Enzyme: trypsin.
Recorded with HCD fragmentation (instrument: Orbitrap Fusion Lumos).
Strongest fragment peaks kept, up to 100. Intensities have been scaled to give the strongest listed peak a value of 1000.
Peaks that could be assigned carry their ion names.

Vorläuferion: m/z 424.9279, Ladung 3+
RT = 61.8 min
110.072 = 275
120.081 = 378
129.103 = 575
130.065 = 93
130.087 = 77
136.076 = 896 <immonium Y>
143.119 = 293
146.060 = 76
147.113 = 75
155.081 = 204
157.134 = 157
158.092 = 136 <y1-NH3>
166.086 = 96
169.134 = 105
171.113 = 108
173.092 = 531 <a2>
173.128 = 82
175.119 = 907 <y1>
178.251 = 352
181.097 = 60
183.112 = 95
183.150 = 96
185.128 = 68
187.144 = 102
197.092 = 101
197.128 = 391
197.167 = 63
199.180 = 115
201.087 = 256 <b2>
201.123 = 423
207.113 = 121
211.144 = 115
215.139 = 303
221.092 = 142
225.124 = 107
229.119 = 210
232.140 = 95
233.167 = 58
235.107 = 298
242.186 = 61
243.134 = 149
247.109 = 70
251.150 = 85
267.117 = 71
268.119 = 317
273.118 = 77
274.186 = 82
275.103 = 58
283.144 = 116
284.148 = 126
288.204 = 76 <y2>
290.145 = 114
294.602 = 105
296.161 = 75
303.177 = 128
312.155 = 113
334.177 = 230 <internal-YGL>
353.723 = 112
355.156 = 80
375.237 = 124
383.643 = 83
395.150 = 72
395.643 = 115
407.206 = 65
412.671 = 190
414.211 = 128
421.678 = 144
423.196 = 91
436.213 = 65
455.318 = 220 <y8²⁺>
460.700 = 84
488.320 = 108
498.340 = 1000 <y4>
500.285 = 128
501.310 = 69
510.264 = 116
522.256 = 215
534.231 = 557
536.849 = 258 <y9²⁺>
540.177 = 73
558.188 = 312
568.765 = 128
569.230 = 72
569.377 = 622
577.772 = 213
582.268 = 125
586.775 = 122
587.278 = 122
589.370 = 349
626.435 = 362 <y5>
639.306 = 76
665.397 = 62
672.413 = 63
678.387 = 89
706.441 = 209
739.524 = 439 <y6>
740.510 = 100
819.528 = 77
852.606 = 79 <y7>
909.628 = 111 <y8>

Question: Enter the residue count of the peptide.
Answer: The peptide has 11 residues.

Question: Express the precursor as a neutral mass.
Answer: Result 1271.762 Da; calc: (m/z − 1.00728) × 3.

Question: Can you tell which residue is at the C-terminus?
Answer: That is arginine (R).

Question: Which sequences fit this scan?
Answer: AEYGLLKPILR
Confidence: 99%
Runners-up: none found

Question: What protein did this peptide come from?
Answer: UDP-N-acetylglucosamine 2-epimerase (Moth_0755, Q2RKG6), residues 12 to 22 (other genes whose proteins hold it: 1).